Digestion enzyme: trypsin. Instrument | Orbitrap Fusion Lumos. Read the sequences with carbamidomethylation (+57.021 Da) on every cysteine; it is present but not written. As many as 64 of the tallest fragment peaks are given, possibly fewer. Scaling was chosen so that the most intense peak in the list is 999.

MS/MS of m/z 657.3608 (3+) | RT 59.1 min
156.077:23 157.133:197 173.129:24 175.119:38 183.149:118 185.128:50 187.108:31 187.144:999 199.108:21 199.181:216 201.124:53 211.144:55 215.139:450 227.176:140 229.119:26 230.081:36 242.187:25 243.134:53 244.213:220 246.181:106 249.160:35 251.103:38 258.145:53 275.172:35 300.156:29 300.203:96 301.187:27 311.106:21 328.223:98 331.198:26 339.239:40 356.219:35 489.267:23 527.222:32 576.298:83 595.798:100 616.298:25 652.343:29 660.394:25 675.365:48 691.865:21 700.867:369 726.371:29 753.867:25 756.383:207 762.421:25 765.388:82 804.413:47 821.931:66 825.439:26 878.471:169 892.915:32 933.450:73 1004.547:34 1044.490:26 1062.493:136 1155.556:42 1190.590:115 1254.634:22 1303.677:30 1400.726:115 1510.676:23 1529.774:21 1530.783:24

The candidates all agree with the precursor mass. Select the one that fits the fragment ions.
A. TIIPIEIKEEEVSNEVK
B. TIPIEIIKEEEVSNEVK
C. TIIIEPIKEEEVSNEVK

TIIIEPIKEEEVSNEVK, option C. Count of matched b and y ions: 15 for A, 13 for B and 19 for C.

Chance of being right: 99%
Peak assignments:
- 183.15: int PI-CO
- 187.11: int VS
- 187.14: a2
- 199.18: int II-CO
- 201.12: int EV-CO
- 211.14: int PI
- 215.14: b2
- 227.18: int II
- 229.12: int EV
- 242.19: int IK
- 243.13: int IE
- 246.18: y2
- 258.15: int KE
- 328.22: b3
- 339.24: int PIK
- 356.22: int IIE
- 489.27: y4
- 576.30: y5
- 595.80: y10^2+
- 652.34: y11^2+
- 675.37: y6
- 691.87: y12-H2O^2+
- 700.87: y12^2+
- 726.37: int PIKEEE
- 756.38: y13-H2O^2+
- 765.39: y13^2+
- 804.41: y7
- 821.93: y14^2+
- 878.47: y15^2+
- 933.45: y8
- 1044.49: y9-H2O
- 1062.49: y9
- 1190.59: y10
- 1303.68: y11
- 1400.73: y12
- 1529.77: y13
- 1530.78: y13 iso1